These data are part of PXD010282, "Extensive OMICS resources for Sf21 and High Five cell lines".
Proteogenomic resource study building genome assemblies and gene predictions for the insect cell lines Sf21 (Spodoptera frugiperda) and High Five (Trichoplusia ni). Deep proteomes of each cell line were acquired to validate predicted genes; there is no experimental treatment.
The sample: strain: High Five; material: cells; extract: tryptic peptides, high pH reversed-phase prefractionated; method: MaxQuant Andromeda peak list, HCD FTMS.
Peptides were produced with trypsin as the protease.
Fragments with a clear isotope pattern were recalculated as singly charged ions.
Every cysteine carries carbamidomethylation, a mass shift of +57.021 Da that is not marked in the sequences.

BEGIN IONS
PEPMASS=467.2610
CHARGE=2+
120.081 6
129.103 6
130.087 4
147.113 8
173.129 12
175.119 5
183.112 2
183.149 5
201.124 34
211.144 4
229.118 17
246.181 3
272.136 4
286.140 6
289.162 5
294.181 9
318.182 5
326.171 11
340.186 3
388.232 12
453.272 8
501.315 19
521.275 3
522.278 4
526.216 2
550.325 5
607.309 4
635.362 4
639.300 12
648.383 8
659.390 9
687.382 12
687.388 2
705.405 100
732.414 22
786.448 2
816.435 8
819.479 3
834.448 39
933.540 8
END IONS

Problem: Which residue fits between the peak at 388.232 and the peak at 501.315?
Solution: They sit 113.083 apart, and that matches leucine or isoleucine (L/I) (residue mass 113.084).

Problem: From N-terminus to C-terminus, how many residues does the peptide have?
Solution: Residue count: 8.

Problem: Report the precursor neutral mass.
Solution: 932.507 Da [(m/z − 1.00728) × 2].

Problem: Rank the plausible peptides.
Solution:
1. VEGFLVNR - 99%

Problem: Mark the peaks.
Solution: 705.41 [y6]; 834.45 [y7]; 201.12 [a2]; 501.32 [y4]; 229.12 [b2]; 388.23 [y3]; 648.38 [y5]; 816.44 [y7-H2O]; 286.14 [b3]; 120.08 [immonium F]; 175.12 [y1]; 289.16 [y2]; 318.18 [int GFL]; 272.14 [y2-NH3]